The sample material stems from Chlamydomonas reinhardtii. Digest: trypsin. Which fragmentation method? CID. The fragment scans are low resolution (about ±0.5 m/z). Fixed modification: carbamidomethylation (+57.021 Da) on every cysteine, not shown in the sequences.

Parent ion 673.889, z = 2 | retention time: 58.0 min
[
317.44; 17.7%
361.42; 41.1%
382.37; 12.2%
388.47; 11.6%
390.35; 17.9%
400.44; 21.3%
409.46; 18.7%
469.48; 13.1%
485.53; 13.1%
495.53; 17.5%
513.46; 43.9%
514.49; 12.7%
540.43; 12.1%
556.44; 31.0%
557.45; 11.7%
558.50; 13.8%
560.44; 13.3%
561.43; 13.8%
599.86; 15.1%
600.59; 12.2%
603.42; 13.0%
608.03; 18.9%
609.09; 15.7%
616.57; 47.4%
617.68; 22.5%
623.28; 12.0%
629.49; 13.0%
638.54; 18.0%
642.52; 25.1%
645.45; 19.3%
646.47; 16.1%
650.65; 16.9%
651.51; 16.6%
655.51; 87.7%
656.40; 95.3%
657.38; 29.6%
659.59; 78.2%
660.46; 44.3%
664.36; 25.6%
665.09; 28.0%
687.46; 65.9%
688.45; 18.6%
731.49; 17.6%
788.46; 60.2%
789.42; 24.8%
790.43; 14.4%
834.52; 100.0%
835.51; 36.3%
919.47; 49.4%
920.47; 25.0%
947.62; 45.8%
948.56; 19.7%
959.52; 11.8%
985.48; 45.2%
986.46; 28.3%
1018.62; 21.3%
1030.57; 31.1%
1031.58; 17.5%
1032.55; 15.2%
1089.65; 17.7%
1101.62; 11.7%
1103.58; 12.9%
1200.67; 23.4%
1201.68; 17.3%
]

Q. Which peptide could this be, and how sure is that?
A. SGIAALFADIAAVK - near certain, 99%

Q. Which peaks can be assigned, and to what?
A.
y8	834.52
y7	687.46
y6	616.57
y9	947.62
b6	513.46
y8 isotope	835.51
b11	1030.57
p-H2O++	665.09
b13	1200.67
y6 isotope	617.68
y10	1018.62
y9 isotope	948.56
y7 isotope	688.45
y11	1089.65
b8	731.49
b11 isotope	1031.58
b13 isotope	1201.68
b6 isotope	514.49
b10	959.52
b12	1101.62

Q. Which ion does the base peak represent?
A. The m/z 834.52 peak is y8, meaning the last 8 residues (FADIAAVK), charge 1+.